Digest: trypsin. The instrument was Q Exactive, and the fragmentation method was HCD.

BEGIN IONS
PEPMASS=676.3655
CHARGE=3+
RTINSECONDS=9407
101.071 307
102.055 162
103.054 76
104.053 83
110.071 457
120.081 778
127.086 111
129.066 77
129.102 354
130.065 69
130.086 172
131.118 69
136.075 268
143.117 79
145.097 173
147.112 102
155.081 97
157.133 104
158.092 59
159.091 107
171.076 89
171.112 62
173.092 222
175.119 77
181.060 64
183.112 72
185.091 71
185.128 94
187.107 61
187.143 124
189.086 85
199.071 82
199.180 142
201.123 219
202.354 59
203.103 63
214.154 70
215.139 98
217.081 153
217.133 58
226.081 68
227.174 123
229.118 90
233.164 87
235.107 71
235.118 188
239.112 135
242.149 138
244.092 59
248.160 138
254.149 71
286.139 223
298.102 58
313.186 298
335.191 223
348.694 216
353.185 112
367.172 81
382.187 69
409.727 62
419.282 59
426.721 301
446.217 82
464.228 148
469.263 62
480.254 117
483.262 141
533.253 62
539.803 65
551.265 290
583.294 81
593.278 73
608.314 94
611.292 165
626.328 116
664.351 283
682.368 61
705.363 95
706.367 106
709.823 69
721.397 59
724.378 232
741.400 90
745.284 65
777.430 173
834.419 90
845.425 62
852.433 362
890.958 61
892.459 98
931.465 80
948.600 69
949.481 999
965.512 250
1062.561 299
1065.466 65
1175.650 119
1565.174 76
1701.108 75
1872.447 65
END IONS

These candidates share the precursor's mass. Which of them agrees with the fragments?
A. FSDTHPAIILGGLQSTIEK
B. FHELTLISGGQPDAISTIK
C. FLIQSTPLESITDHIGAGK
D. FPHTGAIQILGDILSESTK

It's D: FPHTGAIQILGDILSESTK. Tally of matched b and y ions: 3 for A, 2 for B, 1 for C and 20 for D.

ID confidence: high, 99%
Peak labels:
immonium Q: 101.071
immonium E: 102.055
immonium H: 110.071
immonium F: 120.081
internal GA: 129.066
y_1-H2O: 129.102
y_1-NH3: 130.086
internal LG-CO: 143.117
y_1: 147.112
internal AI-CO: 157.133
internal ST-H2O: 171.076
internal LG: 171.112
internal LS-H2O: 183.112
internal AI: 185.128
internal ST: 189.086
internal SE-H2O: 199.071
internal IL-CO: 199.180
internal LS: 201.123
internal IQ-CO: 214.154
internal SE: 217.081
a_2: 217.133
internal IL: 227.174
internal DI: 229.118
internal PH: 235.118
internal HT: 239.112
internal IQ: 242.149
y_2: 248.160
internal LGD: 286.139
internal AIQ: 313.186
y_3: 335.191
internal HTGA: 367.172
b_3: 382.187
b_8++: 426.721
y_4-H2O: 446.217
y_4: 464.228
b_9++: 483.262
y_5-H2O: 533.253
b_10++: 539.803
y_5: 551.265
a_6: 583.294
b_6-H2O: 593.278
b_6: 611.292
y_6: 664.351
b_13++: 682.368
b_7-H2O: 706.367
b_7: 724.378
y_7: 777.430
b_8-H2O: 834.419
b_8: 852.433
y_8: 892.459
y_9-H2O: 931.465
y_9: 949.481
b_9: 965.512
y_10: 1062.561
y_11: 1175.650